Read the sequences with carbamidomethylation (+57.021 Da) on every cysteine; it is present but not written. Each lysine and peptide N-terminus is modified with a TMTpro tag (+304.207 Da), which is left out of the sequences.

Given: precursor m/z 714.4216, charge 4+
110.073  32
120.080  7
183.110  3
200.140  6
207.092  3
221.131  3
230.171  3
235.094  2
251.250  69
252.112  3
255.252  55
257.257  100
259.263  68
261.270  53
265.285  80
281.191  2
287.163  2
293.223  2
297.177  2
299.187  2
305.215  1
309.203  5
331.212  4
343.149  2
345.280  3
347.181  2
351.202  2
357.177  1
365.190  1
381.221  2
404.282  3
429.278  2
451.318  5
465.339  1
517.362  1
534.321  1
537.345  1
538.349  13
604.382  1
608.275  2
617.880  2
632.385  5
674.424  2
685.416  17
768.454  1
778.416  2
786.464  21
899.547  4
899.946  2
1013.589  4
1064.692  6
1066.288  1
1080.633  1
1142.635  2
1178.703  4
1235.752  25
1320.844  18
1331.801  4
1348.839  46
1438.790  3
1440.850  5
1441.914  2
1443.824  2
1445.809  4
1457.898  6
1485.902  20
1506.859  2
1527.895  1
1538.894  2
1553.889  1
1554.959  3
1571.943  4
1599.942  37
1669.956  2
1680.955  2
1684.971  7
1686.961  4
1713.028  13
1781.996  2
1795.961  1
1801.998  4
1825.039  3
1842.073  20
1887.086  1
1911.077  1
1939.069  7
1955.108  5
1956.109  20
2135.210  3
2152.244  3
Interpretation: VIDKNGIHNLENITFSK
Confidence: 99%
Modified residues: only the fixed ones; Chemical formula: C110[13C]21H215N27[15N]6O36; Theoretical neutral mass: 2853.6534 Da; Intensity explained: 39%
Fragment assignments:
| m/z | ion |
|---|---|
| 110.073 | imm H |
| 120.080 | imm F |
| 305.215 | cleaved tag |
| 357.177 | internal NLE |
| 365.190 | internal IHN |
| 404.282 | b1 |
| 451.318 | y1 |
| 517.362 | b2 |
| 538.349 | y2 |
| 632.385 | b3 |
| 685.416 | y3 |
| 768.454 | y4-18 |
| 786.464 | y4 |
| 899.547 | y5 |
| 1013.589 | y6 |
| 1064.692 | b4 |
| 1142.635 | y7 |
| 1235.752 | b6 |
| 1320.844 | a7 |
| 1331.801 | b7-17 |
| 1348.839 | b7 |
| 1457.898 | a8 |
| 1485.902 | b8 |
| 1571.943 | a9 |
| 1599.942 | b9 |
| 1713.028 | b10 |
| 1825.039 | b11-17 |
| 1842.073 | b11 |
| 1939.069 | b12-17 |
| 1956.109 | b12 |
| 2152.244 | b14-18 |

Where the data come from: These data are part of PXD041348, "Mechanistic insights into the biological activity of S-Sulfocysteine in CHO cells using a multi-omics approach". This one is from Cricetulus griseus. Conditions of this sample: run type: fraction series; strain: CHO-K1 GS; material: cells; extract: tryptic peptides, high pH reversed-phase fraction; fraction: fraction 4. The proteins had been digested by trypsin. The experiment used timsTOF Pro as its mass spectrometer.